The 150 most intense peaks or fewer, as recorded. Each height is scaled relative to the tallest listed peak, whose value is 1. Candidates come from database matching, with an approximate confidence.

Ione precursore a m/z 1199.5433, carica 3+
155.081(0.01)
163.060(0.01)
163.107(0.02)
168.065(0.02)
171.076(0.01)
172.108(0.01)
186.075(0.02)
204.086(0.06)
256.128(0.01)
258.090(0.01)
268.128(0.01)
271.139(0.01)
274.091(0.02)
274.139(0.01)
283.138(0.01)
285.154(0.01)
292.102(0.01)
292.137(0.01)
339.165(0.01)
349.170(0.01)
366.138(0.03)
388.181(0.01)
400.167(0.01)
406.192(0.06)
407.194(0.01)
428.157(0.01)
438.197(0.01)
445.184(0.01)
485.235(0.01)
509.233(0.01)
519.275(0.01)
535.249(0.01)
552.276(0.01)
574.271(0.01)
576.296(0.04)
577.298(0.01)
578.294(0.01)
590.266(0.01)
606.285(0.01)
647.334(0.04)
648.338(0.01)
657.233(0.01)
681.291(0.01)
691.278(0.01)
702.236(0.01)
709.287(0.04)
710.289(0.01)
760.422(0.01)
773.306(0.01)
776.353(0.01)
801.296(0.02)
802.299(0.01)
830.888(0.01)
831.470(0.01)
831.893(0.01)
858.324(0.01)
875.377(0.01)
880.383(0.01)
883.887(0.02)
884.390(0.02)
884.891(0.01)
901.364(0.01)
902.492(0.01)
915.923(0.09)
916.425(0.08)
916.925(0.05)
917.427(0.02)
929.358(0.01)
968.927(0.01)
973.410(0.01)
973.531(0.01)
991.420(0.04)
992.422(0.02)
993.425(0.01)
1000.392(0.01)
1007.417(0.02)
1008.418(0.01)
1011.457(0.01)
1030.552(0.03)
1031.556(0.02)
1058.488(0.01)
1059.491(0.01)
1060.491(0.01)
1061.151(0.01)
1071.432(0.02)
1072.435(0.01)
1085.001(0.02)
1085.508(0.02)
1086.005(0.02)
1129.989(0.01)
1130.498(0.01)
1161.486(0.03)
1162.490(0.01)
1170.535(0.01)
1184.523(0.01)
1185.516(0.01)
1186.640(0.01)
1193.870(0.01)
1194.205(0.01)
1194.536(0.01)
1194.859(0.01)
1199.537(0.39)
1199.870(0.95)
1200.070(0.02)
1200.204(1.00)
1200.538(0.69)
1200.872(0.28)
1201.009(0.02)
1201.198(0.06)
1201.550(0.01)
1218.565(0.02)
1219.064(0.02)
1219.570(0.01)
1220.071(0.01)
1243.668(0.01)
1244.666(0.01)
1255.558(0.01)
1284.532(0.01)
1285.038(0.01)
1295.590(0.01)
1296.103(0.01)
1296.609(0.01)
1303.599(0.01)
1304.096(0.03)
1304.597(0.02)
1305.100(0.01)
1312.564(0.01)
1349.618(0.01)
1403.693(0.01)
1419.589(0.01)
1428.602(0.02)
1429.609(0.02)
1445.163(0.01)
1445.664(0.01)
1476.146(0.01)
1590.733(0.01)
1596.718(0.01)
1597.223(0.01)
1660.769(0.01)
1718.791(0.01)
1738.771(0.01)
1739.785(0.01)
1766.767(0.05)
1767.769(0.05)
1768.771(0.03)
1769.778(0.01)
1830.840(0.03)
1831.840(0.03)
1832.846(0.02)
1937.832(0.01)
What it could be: none found
Observed mass: 3595.608 Da

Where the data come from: Enzyme used for proteolysis: trypsin. The fragmentation method was HCD.